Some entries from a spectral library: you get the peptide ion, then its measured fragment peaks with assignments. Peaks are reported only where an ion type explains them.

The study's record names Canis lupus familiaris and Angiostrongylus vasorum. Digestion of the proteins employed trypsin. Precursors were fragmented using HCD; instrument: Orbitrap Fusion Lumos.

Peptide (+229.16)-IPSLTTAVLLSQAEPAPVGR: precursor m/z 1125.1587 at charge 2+
169.097 4 internal PA
175.118 7 y1
185.092 3 internal PS
230.170 100 tag ion
272.161 3 internal TAV
315.259 36 a1
343.254 39 b1
411.235 11 y4-NH3
428.263 5 y4
527.338 4 b3
571.308 4 internal PSLTTA
579.324 4 y6-NH3
596.352 30 y6
796.432 7 y8
913.556 6 b7
924.493 4 y9
1011.523 9 y10
1012.621 5 b8
1237.692 12 y12
1336.765 7 y13
1407.799 11 y14
1508.846 9 y15
1609.901 4 y16
1810.019 4 y18
1889.052 6 y19-H2O
1907.066 50 y19
Assignment confidence: 99%